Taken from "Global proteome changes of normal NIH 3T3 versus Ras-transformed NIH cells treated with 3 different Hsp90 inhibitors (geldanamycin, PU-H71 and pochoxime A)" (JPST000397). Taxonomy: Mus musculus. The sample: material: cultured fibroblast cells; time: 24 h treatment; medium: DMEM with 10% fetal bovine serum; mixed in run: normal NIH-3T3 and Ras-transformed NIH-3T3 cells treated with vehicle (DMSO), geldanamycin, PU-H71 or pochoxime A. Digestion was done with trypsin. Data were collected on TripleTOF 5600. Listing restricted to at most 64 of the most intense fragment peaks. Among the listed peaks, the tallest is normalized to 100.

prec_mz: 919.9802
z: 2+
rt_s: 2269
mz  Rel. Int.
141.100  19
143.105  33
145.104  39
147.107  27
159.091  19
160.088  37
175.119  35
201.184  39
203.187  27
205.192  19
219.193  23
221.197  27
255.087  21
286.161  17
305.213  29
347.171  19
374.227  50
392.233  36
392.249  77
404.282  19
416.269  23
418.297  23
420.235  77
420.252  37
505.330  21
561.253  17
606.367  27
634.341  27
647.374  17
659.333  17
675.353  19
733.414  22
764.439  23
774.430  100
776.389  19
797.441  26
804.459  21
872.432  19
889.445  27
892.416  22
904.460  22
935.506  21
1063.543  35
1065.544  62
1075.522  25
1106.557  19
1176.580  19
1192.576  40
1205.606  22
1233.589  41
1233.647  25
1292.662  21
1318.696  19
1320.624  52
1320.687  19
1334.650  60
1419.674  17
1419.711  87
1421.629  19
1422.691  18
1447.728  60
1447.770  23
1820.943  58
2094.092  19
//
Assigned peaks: 159.091 W immonium, 175.119 y1, 305.213 cleaved tag, 392.249 b1, 416.269 y3, 505.330 b2, 606.367 b3, 675.353 y5, 764.439 b5, 774.430 y6, 872.432 y7-NH3, 889.445 y7, 1065.544 b7, 1075.522 y8, 1176.580 y9, 1233.589 y10, 1292.662 b9, 1334.650 y11, 1447.728 y12
Putative IDs:
- [+304.2054]-SLTGTWDVQMLQR, good
Modified residues: an iTRAQ 8-plex tag on the N-terminus; Calculated monoisotopic mass: 1837.9663 Da; Bonds covered: 11 of 12; From protein: Epididymis-specific alpha-mannosidase (Man2b2, O54782); Observed mass: 1837.946 Da